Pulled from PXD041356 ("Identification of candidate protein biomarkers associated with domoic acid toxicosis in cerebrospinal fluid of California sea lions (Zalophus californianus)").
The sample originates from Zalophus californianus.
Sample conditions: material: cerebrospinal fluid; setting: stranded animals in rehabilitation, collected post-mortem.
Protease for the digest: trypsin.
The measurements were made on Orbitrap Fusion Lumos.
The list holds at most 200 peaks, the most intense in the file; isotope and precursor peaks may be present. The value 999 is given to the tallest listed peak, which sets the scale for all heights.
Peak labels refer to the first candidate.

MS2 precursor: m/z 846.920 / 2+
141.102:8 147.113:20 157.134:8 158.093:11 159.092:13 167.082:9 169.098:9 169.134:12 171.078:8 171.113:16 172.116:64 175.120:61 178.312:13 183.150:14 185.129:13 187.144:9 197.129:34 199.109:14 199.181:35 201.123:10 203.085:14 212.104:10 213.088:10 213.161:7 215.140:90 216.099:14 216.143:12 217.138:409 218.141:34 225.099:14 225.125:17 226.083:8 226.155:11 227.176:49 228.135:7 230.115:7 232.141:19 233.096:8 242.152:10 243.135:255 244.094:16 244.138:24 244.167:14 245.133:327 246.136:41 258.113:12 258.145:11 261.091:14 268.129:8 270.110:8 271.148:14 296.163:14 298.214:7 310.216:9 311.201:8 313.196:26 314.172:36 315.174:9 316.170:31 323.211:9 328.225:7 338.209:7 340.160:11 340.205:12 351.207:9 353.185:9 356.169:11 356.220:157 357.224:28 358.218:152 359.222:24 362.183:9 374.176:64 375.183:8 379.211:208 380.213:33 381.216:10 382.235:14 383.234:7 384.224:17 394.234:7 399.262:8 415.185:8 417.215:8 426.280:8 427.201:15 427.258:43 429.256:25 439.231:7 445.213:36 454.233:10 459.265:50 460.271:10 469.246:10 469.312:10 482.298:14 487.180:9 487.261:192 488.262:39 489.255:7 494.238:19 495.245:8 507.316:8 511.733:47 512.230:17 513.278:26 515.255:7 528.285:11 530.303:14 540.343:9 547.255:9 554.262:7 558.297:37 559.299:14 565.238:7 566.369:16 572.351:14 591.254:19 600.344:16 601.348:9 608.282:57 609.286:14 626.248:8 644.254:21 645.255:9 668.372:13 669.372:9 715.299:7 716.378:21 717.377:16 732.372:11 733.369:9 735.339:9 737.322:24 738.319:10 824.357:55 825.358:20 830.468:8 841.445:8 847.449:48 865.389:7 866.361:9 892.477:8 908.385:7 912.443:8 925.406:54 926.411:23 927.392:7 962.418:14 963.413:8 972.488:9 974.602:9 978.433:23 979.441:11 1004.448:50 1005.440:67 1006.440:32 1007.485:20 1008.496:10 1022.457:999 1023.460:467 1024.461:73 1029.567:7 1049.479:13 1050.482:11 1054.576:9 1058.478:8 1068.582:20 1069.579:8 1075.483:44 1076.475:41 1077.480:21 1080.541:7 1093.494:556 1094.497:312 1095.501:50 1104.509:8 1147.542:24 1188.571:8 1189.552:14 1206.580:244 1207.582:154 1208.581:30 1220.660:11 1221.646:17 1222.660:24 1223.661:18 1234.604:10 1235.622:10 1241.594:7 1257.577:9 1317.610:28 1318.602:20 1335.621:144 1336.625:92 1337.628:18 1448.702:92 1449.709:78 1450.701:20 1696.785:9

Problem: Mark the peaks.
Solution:
m/z 175.120: y1
m/z 232.141: y2
m/z 379.211: y3
m/z 494.238: y4
m/z 608.282: y5
m/z 737.322: y6
m/z 824.357: y7
m/z 925.406: y8
m/z 1022.457: y9
m/z 511.733: y9++
m/z 1093.494: y10
m/z 547.255: y10++
m/z 1206.580: y11
m/z 1335.621: y12
m/z 1448.702: y13
m/z 245.133: b2
m/z 358.218: b3
m/z 487.261: b4
m/z 600.344: b5
m/z 158.093: y1-NH3
m/z 362.183: y3-NH3
m/z 591.254: y5-NH3
m/z 908.385: y8-NH3
m/z 1004.448: y9-H2O
m/z 1005.440: y9-NH3
m/z 1075.483: y10-H2O
m/z 1188.571: y11-H2O
m/z 1189.552: y11-NH3
m/z 1317.610: y12-H2O
m/z 340.205: b3-H2O
m/z 469.246: b4-H2O
m/z 217.138: a2
m/z 459.265: a4
m/z 572.351: a5
m/z 141.102: internal-AP-CO
m/z 157.134: internal-IA-CO
m/z 169.098: internal-AP
m/z 171.113: internal-PT-CO
m/z 185.129: internal-IA
m/z 199.109: internal-PT
m/z 199.181: internal-IL-CO
m/z 215.140: internal-LE-CO
m/z 216.099: internal-EN-CO
m/z 225.125: internal-LE-H2O
m/z 226.083: internal-EN-H2O
m/z 227.176: internal-IL
m/z 243.135: internal-LE
m/z 244.094: internal-EN
m/z 296.163: internal-EIA-H2O
m/z 314.172: internal-EIA
m/z 338.209: internal-ILE-H2O
m/z 356.220: internal-ILE
m/z 415.185: internal-PTSE
m/z 427.258: internal-LEIA
m/z 644.254: internal-PTSEND
m/z 216.143: internal-LE-CO isotope
m/z 218.141: a2 isotope
m/z 244.138: internal-LE isotope
m/z 246.136: b2 isotope
m/z 315.174: internal-EIA isotope
m/z 357.224: internal-ILE isotope
m/z 359.222: b3 isotope
m/z 380.213: y3 isotope
m/z 381.216: y3 2nd isotope
m/z 460.271: a4 isotope
m/z 488.262: b4 isotope
m/z 495.245: y4 isotope
m/z 512.230: y9++ isotope
m/z 601.348: b5 isotope
m/z 609.286: y5 isotope
m/z 645.255: internal-PTSEND isotope
m/z 738.319: y6 isotope
m/z 825.358: y7 isotope
m/z 926.411: y8 isotope
m/z 1006.440: y9-NH3 isotope
m/z 1023.460: y9 isotope
m/z 1024.461: y9 2nd isotope
m/z 1094.497: y10 isotope
m/z 1095.501: y10 2nd isotope
m/z 1207.582: y11 isotope
m/z 1208.581: y11 2nd isotope
m/z 1336.625: y12 isotope
m/z 1337.628: y12 2nd isotope
m/z 1449.709: y13 isotope
m/z 1450.701: y13 2nd isotope

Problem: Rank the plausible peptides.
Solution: MILEIAPTSENDFGR
Probability correct: 99%

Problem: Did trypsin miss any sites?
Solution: Missed sites: 0.

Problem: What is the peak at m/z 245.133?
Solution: Ion b2 is the peak at m/z 245.133: the first 2 residues (MI), charge 1+.

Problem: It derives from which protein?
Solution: Neural cell adhesion molecule 2 (NCAM2, A0A6J2CDN1), residues 458 to 472.

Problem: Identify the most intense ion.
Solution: The ion at m/z 1022.457 is y9, corresponding to the last 9 residues (PTSENDFGR), charge 1+.